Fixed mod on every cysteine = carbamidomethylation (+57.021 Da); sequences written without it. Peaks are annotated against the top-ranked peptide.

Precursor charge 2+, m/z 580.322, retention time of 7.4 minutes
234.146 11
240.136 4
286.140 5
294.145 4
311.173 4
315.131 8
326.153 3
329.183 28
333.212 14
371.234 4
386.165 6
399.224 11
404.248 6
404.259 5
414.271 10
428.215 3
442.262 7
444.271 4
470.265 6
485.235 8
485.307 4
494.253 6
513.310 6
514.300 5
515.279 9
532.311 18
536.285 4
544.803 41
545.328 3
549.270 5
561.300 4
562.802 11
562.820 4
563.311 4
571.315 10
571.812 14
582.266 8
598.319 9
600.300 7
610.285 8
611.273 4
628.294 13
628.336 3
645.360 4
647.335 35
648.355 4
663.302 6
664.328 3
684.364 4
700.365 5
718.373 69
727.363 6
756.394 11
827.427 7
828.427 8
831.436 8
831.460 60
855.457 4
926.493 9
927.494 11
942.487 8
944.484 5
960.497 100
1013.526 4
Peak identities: {"960.50": "y9+", "718.37": "y7+", "831.46": "y8+", "544.80": "y10++", "647.34": "y6+", "329.18": "b3+", "532.31": "y5+", "571.81": "p-NH3++", "333.21": "y3+", "234.15": "y2+", "756.39": "b7+", "414.27": "a4+", "571.32": "p-H2O++", "515.28": "y5-NH3+", "926.49": "b9+", "942.49": "y9-H2O+", "315.13": "int(ADQ)", "442.26": "b4+", "827.43": "b8+", "386.17": "int(ADQA)", "404.25": "y4+", "513.31": "b5+", "514.30": "y5-H2O+", "700.37": "y7-H2O+", "536.29": "y10-NH3++", "1013.53": "b10+", "311.17": "b3-H2O+", "485.31": "a5+", "428.22": "int(LADQ)", "628.34": "b6+"}
Sequence: AKELADQAVSK
Estimated confidence: 0.99
Matched intensity: 72%; Backbone bonds with an ion: 10 of 10; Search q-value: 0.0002; Observed mass: 1158.629 Da; Residues the ladder does not order: none

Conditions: Organism: Adineta vaga. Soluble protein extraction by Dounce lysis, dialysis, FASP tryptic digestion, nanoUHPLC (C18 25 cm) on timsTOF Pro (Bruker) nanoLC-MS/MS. Recorded for this sample: material: whole animal soluble protein extract. Proteins were proteolysed with trypsin. The experiment used timsTOF Pro as its mass spectrometer.